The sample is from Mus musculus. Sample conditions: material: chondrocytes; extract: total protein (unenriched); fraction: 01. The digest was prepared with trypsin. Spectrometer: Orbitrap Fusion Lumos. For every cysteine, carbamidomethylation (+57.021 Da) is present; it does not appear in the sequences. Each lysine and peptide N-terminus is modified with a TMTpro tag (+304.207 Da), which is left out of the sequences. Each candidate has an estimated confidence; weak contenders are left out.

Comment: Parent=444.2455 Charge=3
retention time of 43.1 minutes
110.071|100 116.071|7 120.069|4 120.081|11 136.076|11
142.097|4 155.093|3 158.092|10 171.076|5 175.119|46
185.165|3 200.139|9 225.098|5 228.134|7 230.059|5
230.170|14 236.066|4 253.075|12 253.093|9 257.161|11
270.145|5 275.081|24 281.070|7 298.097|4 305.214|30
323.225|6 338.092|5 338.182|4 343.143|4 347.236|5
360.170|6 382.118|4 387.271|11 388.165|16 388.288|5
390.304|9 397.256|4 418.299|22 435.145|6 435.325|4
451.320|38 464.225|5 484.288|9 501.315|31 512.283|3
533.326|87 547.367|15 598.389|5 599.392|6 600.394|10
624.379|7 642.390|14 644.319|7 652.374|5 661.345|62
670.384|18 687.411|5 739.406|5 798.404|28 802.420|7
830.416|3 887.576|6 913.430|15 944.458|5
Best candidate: LDHCNIVR
Assignment confidence: 0.99
Alternatives: none in contention
Error: -0.1 ppm
Cleavages seen: 6 of 7
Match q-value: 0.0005
Explained peaks: 175.119 -> y1; 387.271 -> y3; 501.315 -> y4; 661.345 -> y5; 798.404 -> y6; 913.430 -> y7; 418.299 -> b1; 533.326 -> b2; 670.384 -> b3; 830.416 -> b4; 944.458 -> b5; 158.092 -> y1-NH3; 257.161 -> y2-NH3; 484.288 -> y4-NH3; 644.319 -> y5-NH3; 652.374 -> b3-H2O; 390.304 -> a1; 642.390 -> a3; 802.420 -> a4; 200.139 -> internal NI-CO; 225.098 -> internal DH-CO; 228.134 -> internal NI; 253.093 -> internal DH; 275.081 -> internal CN; 298.097 -> internal HC; 388.165 -> internal CNI; 110.071 -> immonium H; 305.214 -> intact tag